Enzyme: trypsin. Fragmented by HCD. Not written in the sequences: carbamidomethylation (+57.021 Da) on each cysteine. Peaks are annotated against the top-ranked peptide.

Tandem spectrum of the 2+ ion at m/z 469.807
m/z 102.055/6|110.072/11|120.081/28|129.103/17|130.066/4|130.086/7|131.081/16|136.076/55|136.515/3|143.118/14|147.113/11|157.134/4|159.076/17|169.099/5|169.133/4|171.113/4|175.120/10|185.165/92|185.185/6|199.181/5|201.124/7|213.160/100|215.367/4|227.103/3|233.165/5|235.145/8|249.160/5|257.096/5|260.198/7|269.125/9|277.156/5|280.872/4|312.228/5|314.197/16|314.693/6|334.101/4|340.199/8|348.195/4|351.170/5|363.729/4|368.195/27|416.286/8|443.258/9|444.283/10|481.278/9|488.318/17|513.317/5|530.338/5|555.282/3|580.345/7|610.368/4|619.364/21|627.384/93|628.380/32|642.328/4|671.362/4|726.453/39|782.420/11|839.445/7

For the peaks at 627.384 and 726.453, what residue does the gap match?
The gap is 99.069, which matches valine (V), residue mass 99.068.

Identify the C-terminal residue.
Lysine, symbol K.

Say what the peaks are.
b2 213.160; y6 627.384; a2 185.165; y7 726.453; VPNG internal 368.195; y1-H2O 129.103; y6++ 314.197; y1 147.113; PNG internal 269.125; PNGVI internal 481.278; y4 416.286; b6 580.345; y2 260.198; y1-NH3 130.086; b3 312.228; y7++ 363.729

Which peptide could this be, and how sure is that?
VLVPNGVIK (secure)

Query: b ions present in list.
b2, b3 and b6.